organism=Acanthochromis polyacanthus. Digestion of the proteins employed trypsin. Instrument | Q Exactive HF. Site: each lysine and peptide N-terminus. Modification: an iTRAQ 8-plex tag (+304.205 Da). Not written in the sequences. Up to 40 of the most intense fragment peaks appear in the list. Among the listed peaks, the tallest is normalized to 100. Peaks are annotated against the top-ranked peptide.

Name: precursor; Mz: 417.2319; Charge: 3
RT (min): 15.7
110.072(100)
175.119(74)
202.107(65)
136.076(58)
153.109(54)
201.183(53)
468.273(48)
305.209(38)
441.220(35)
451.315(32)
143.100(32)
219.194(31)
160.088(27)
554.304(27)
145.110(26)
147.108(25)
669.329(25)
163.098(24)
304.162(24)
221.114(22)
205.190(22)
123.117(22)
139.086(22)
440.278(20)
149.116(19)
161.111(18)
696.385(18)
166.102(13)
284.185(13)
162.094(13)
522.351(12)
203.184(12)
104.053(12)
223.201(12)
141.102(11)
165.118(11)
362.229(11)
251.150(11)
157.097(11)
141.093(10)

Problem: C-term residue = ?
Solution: That is arginine (R).

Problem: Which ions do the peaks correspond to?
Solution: y1 +R = 175.119; y2 +E = 304.162; y3 +H = 441.220; y3++ = 221.114; y4 +L = 554.304; y5 +D = 669.329; b1 +Y = 468.273; b3 +LD = 696.385; a1 = 440.278; internal-LH = 251.150; imm H = 110.072; imm Y = 136.076

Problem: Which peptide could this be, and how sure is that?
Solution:
#1 YLDLHER - confident, 99%

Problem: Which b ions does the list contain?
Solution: b1 and b3.

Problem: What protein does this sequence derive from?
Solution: Mitochondrial import inner membrane translocase subunit (A0A3Q1G7J4), residues 58 to 64.